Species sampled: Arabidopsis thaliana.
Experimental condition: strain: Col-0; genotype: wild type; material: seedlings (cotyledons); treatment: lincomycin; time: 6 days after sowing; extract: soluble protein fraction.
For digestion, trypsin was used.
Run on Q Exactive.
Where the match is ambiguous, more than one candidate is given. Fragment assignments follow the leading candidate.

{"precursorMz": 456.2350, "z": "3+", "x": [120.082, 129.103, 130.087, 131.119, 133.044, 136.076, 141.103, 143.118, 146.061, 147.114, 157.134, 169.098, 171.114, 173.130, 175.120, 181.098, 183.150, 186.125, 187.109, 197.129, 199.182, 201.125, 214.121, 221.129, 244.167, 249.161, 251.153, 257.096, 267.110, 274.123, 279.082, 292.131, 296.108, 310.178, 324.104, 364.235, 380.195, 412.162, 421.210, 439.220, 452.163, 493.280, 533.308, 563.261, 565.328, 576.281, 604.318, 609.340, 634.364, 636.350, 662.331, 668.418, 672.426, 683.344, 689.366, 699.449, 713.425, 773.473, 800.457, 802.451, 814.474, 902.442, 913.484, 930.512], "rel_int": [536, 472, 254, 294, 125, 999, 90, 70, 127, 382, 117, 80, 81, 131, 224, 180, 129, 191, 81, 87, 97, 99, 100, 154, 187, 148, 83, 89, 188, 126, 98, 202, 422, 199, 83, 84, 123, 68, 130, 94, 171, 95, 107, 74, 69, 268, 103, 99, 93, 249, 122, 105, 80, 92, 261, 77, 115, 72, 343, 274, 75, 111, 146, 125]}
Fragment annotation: 147.114 = y1+, 310.178 = y2+, 439.220 = y3+, 576.281 = y4+, 689.366 = y5+, 802.451 = y6+, 930.512 = y7+, 274.123 = b2+, 129.103 = y1-H2O+, 130.087 = y1-NH3+, 421.210 = y3-H2O+, 913.484 = y7-NH3+, 364.235 = internal ILH, 380.195 = internal LHE, 452.163 = internal C(+57.02)YQ, 493.280 = internal ILHE, 133.044 = Imm-C(cam), 136.076 = Imm-Y
Rank 1: LC(+57.02)YQILHEYK
Est. probability: 99%
Not ruled out: n/a
Calculated mass: 1365.6751 Da
Intensity explained: 40%
Measured neutral mass: 1365.683 Da
Stretches of unproven order: L1-C2